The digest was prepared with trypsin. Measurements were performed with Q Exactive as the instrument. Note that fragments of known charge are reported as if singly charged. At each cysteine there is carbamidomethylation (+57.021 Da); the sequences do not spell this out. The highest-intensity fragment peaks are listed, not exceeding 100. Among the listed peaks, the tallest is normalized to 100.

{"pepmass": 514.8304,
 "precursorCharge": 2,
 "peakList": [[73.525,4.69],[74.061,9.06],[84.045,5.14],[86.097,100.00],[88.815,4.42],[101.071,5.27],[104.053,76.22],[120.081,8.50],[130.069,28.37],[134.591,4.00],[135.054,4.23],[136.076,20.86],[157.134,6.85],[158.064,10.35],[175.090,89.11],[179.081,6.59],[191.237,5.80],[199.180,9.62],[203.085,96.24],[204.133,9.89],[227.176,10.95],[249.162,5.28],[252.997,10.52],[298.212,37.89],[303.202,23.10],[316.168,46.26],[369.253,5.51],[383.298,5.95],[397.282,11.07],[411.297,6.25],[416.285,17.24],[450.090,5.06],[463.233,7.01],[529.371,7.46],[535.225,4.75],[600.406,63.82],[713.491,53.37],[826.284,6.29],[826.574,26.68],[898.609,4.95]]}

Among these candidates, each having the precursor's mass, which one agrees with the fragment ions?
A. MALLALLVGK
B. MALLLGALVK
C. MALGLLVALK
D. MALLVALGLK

MALLALLVGK (A).

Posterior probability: 0.99
Peak labels:
ion	m/z
y2	204.133
y3	303.202
y4	416.285
y5	529.371
y6	600.406
y7	713.491
y8	826.574
b2	203.085
b3	316.168
a2	175.090
internal LL-CO	199.180
internal LL	227.176
internal ALL	298.212
internal ALLV	397.282
internal LLAL	411.297
imm L/I	86.097
imm M	104.053